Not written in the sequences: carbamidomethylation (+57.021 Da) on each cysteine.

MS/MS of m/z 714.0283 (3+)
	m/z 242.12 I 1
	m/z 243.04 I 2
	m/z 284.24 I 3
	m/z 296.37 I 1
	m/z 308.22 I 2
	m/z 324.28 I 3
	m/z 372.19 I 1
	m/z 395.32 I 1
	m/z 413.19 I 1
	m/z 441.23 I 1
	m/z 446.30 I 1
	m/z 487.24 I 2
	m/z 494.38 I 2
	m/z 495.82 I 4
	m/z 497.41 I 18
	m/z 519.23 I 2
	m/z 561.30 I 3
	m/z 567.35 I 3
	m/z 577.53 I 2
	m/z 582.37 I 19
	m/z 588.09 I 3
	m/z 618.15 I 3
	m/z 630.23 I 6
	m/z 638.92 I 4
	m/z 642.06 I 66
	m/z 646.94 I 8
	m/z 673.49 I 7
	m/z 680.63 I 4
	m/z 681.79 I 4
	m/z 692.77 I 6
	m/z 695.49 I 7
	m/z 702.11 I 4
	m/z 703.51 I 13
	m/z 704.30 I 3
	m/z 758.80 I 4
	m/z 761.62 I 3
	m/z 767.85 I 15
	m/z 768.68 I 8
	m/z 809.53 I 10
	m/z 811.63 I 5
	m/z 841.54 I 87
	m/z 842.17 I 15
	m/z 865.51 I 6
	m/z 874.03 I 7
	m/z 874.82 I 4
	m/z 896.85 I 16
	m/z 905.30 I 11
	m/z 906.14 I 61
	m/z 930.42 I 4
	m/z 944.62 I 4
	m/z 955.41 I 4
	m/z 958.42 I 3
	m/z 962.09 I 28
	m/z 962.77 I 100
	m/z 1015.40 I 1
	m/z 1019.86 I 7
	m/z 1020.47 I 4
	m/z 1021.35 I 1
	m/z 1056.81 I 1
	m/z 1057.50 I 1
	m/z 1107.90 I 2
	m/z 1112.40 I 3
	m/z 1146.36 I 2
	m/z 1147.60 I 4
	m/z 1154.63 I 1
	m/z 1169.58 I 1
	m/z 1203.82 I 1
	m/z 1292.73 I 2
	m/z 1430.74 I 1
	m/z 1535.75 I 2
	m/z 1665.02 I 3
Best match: TDLEM(ox)Q(deam)IEGLKEELAYLK
Estimated confidence: 0.98
Calculated monoisotopic mass: 2139.0657 Da; Error: -1.2 ppm; Explained intensity: 63%; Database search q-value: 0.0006; Species: Homo sapiens; Observed mass: 2139.063 Da
Fragment assignments: 494.38 [y4], 497.41 [y8++], 582.37 [y10++], 642.06 [y16+++], 646.94 [y11++], 680.63 [y17+++], 703.51 [y12++], 841.54 [y14++], 865.51 [y7], 896.85 [y15-H2O++], 906.14 [y15++], 962.77 [y16++], 1147.60 [b10], 1292.73 [y11]

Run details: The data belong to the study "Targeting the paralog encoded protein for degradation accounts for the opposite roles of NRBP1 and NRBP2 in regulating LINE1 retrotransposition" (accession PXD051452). The sample is from Homo sapiens. Experimental condition: strain: MCF-7; material: cells; extract: immunoprecipitate, in-gel trypsin digest. The proteins were cleaved with trypsin. Fragment tolerance: 0.5 m/z.